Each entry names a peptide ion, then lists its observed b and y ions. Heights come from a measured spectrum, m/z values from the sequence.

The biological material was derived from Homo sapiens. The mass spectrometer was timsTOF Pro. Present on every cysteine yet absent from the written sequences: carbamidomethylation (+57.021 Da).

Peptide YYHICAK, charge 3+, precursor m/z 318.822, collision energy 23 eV
218.150 | 0.629 [y2]
232.600 | 1.000 [b3++]
314.665 | 0.516 [y5++]
378.181 | 0.784 [y3]
464.193 | 0.794 [b3]
491.265 | 0.660 [y4]
628.324 | 0.619 [y5]

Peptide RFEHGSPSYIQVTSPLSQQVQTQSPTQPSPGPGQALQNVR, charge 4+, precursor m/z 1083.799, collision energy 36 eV
350.709 | 0.428 [y6++]
357.670 | 0.420 [b6++]
491.775 | 0.353 [y9++]
520.286 | 0.328 [y10++]
568.812 | 0.845 [y11++]
570.278 | 0.340 [b4]
587.786 | 0.260 [b10++]
629.373 | 0.260 [y5]
651.815 | 0.466 [b11++]
660.855 | 0.097 [y13++]
700.410 | 0.395 [y6]
701.349 | 0.349 [b12++]
714.332 | 0.177 [b6]
724.884 | 0.445 [y14++]
751.873 | 1.000 [b13++]
795.389 | 0.311 [b14++]
823.934 | 0.323 [y16++]
828.469 | 0.164 [y7]
867.450 | 0.378 [y17++]
898.417 | 0.038 [b8]
900.457 | 0.177 [b16++]
1039.564 | 0.273 [y10]
1121.566 | 0.219 [b20++]
1136.617 | 0.260 [y11]
1174.564 | 0.130 [b10]
1185.595 | 0.231 [b21++]
1223.649 | 0.357 [y12]
1320.702 | 0.290 [y13]
1372.210 | 0.080 [y26++]
1506.744 | 0.206 [b27++]
1598.786 | 0.164 [b29++]

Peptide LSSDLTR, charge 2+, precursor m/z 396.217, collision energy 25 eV
276.167 | 0.379 [y2]
389.251 | 0.276 [y3]
504.278 | 0.435 [y4]
591.310 | 0.448 [y5]
678.342 | 1.000 [y6]

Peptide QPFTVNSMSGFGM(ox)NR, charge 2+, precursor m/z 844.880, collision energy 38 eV
289.162 | 0.582 [y2]
373.187 | 0.735 [b3]
436.197 | 0.500 [y3]
493.219 | 0.673 [y4]
640.287 | 0.521 [y5]
697.309 | 0.357 [y6]
784.341 | 1.000 [y7]
915.381 | 0.357 [y8]
1002.413 | 0.684 [y9]
1116.456 | 0.194 [y10]
1196.541 | 0.653 [b11]

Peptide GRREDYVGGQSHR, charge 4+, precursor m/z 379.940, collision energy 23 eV
307.654 | 0.622 [b5++]
312.178 | 0.368 [y2]
389.186 | 1.000 [b6++]
399.210 | 0.741 [y3]
438.720 | 0.420 [b7++]
467.230 | 0.352 [b8++]
495.741 | 0.565 [b9++]
584.290 | 0.264 [y5]
641.311 | 0.301 [y6]
933.454 | 0.352 [b8]

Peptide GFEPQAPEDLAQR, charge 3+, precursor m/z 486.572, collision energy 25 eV
374.215 | 0.707 [y3]
414.714 | 1.000 [y7++]
487.299 | 0.643 [y4]
562.788 | 0.603 [y10++]
602.326 | 0.619 [y5]
731.368 | 0.349 [y6]
828.421 | 0.683 [y7]

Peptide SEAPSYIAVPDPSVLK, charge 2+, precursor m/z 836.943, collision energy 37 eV
543.350 | 0.930 [y5]
748.351 | 0.890 [b7]
755.430 | 1.000 [y7]
918.457 | 0.420 [b9]
925.535 | 0.700 [y9]
1038.619 | 0.340 [y10]
1201.683 | 0.190 [y11]

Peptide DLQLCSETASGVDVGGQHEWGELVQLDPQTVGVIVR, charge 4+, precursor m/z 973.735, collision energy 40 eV
229.118 | 0.110 [b2]
274.187 | 0.269 [y2]
357.177 | 0.541 [b3]
387.271 | 0.346 [y3]
470.261 | 0.265 [b4]
484.798 | 1.000 [y9++]
486.340 | 0.155 [y4]
542.311 | 0.294 [y10++]
543.361 | 0.592 [y5]
598.854 | 0.078 [y11++]
630.292 | 0.356 [b5]
642.430 | 0.369 [y6]
662.883 | 0.320 [y12++]
717.324 | 0.194 [b6]
743.477 | 0.320 [y7]
846.366 | 0.142 [b7]
871.536 | 0.210 [y8]
927.918 | 0.220 [b18++]
947.414 | 0.181 [b8]
968.589 | 0.379 [y9]
1018.451 | 0.165 [b9]
1083.616 | 0.204 [y10]
1105.483 | 0.107 [b10]
1162.505 | 0.094 [b11]
1178.511 | 0.146 [b22++]
1196.700 | 0.036 [y11]
1235.053 | 0.240 [b23++]
1261.573 | 0.165 [b12]
1284.587 | 0.168 [b24++]
1324.758 | 0.029 [y12]
1348.616 | 0.162 [b25++]
1376.600 | 0.191 [b13]
1423.827 | 0.155 [y13]
1462.672 | 0.152 [b27++]

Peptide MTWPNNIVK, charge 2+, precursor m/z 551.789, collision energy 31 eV
246.181 | 0.129 [y2]
359.265 | 0.170 [y3]
419.175 | 0.090 [b3]
473.308 | 0.102 [y4]
587.351 | 0.090 [y5]
684.404 | 1.000 [y6]
744.313 | 0.113 [b6]
870.483 | 0.308 [y7]
971.531 | 0.095 [y8]

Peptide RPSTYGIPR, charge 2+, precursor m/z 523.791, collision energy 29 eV
442.241 | 0.290 [b4]
442.277 | 0.807 [y4]
662.326 | 0.677 [b6]
706.388 | 0.807 [y6]
775.410 | 0.452 [b7]
793.420 | 1.000 [y7]
890.473 | 0.887 [y8]

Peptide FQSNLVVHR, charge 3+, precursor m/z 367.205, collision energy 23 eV
255.661 | 0.530 [y4++]
276.134 | 0.881 [b2]
312.178 | 0.490 [y2]
369.224 | 0.346 [y6++]
411.246 | 1.000 [y3]
477.209 | 0.604 [b4]
510.315 | 0.381 [y4]
590.293 | 0.153 [b5]
623.399 | 0.277 [y5]
689.362 | 0.104 [b6]
737.442 | 0.248 [y6]
824.474 | 0.218 [y7]

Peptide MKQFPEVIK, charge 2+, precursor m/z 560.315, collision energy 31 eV
260.143 | 0.919 [b2]
260.197 | 0.567 [y2]
359.265 | 0.534 [y3]
388.201 | 0.926 [b3]
488.308 | 0.817 [y4]
535.270 | 0.777 [b4]
585.361 | 0.979 [y5]
732.429 | 0.817 [y6]
761.365 | 0.236 [b6]
860.433 | 0.473 [b7]
860.488 | 1.000 [y7]
988.583 | 0.372 [y8]